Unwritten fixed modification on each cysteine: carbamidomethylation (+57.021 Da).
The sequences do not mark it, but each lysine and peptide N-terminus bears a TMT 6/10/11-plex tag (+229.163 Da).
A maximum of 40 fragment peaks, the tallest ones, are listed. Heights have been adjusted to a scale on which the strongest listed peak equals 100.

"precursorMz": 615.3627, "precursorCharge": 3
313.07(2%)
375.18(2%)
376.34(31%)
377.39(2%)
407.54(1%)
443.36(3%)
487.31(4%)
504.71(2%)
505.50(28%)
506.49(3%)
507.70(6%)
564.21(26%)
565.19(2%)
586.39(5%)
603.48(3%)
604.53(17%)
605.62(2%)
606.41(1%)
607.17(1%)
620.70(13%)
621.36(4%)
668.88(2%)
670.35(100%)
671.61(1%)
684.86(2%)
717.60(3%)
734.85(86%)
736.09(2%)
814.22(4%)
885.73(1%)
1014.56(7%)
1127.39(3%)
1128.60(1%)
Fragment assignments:
  376.34 y1+
  377.39 y1+ 13C
  443.36 b6++
  487.31 y2-H2O+
  505.50 y2+
  506.49 y2+ 13C
  507.70 b7++
  564.21 b8++
  586.39 y3-H2O+
  604.53 y3+
  605.62 y3+ 13C
  620.70 b9++
  670.35 b10++
  717.60 y4+
  734.85 b11++
  1014.56 b7+
Match: LPGWAMELLVEK
How sure: confident, 99%
Competing matches: -
Mods: only the fixed ones
Formula: C81[13C]8H144N16[15N]2O21S
Matched intensity: 91%
Backbone bonds with an ion: 6 of 11
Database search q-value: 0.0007
Protein: Zinc finger RNA-binding protein (ZFR2, A0A671YVU4)
Species: Sparus aurata
Stretches of unproven order: L1-M6

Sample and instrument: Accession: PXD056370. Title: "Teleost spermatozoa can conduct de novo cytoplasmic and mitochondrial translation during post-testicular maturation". The sample was sourced from Sparus aurata. The digesting enzyme was trypsin. Fragmentation by CID. Fragment m/z values are accurate only to about 0.5.